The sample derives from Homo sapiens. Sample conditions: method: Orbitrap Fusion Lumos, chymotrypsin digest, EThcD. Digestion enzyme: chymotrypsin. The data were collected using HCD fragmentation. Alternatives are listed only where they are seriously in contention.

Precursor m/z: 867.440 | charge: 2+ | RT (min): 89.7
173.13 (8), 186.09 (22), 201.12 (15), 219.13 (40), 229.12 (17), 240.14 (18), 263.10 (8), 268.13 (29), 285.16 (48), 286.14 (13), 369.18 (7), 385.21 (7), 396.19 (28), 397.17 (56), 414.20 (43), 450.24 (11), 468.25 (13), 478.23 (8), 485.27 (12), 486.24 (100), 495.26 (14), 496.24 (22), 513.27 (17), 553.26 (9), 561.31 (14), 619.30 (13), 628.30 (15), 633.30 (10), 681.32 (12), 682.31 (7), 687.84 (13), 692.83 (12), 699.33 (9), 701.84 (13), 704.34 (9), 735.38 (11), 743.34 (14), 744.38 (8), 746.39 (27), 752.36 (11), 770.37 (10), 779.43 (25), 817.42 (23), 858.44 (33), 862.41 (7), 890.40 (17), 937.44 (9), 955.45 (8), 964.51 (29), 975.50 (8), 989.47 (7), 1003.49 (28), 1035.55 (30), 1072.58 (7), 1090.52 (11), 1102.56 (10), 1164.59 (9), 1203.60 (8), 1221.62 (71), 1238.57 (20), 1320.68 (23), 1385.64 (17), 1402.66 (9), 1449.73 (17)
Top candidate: QGVEVGEAGQGKDFISL (99%)
Modified residues: none | Molecular formula: C75H120N20O27 | Cleavages seen: 11 of 16 | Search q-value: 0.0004 | From protein: Basement membrane-specific heparan sulfate proteoglycan core protein (HSPG2, P98160) | Order taken from the database: Q1-G2, G9-Q10, G11-D13, S16-L17
Annotated peaks:
- y12+, 1221.62
- b4-NH3+, 397.17
- b3+, 285.16
- b4+, 414.20
- y2+, 219.13
- p-H2O++, 858.44
- y10+, 1035.55
- y9+, 964.51
- b3-NH3+, 268.13
- b4-H2O+, 396.19
- y7+, 779.43
- y13+, 1320.68
- b5-NH3+, 496.24
- b2+, 186.09
- b13-NH3+, 1238.57
- y14+, 1449.73
- b14-NH3+, 1385.64
- b5+, 513.27
- int. VE, 229.12
- b13++, 628.30
- y2-H2O+, 201.12
- b5-H2O+, 495.26
- int. GVE, 286.14
- b14++, 701.84
- b13-H2O++, 619.30
- b7-H2O+, 681.32
- b14-H2O++, 692.83
- a5+, 485.27
- b8-H2O+, 752.36
- b8+, 770.37
- b10-H2O+, 937.44
- y11+, 1164.59
- b6-NH3+, 553.26
- b7+, 699.33
- b14+, 1402.66
- y12-H2O+, 1203.60
- b10+, 955.45
- int. DF, 263.10
- int. GVEV, 385.21
- b7-NH3+, 682.31